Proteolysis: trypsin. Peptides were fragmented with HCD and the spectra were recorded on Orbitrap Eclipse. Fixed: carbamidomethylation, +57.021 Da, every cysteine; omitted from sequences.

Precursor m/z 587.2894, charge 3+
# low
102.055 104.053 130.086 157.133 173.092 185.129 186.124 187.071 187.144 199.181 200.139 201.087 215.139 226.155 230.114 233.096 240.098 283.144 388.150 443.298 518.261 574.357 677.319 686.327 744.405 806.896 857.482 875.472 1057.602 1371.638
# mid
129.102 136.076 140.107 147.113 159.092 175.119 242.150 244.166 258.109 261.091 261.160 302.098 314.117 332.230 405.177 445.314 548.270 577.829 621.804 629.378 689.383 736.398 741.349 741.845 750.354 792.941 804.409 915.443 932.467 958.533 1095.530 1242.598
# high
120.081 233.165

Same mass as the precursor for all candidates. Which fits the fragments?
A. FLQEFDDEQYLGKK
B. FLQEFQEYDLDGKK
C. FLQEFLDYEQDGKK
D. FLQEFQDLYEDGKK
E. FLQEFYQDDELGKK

E (FLQEFYQDDELGKK). Series b and y, matched ions: 13 for A, 12 for B, 12 for C, 12 for D and 17 for E.

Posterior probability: 99%
Ion assignments:
Imm-F	120.081
a2	233.165
y12-NH3 2+	741.845
Imm-Y	136.076
y1-H2O	129.102
y7	804.409
y12-H2O 2+	741.349
y8	932.467
y9	1095.530
y10	1242.598
y1	147.113
y6	689.383
y8-NH3	915.443
y3	332.230
internal LQ	242.150
b2	261.160
internal QE	258.109
y12 2+	750.354
y9 2+	548.270
y4	445.314
y10 2+	621.804
internal QEF	405.177
internal GK	186.124
y11 2+	686.327
internal QE-CO	230.114
y5	574.357
internal QE-H2O	240.098
b4	518.261
y11	1371.638
y1-NH3	130.086
Imm-E	102.055
y13 2+	806.896
y11-H2O 2+	677.319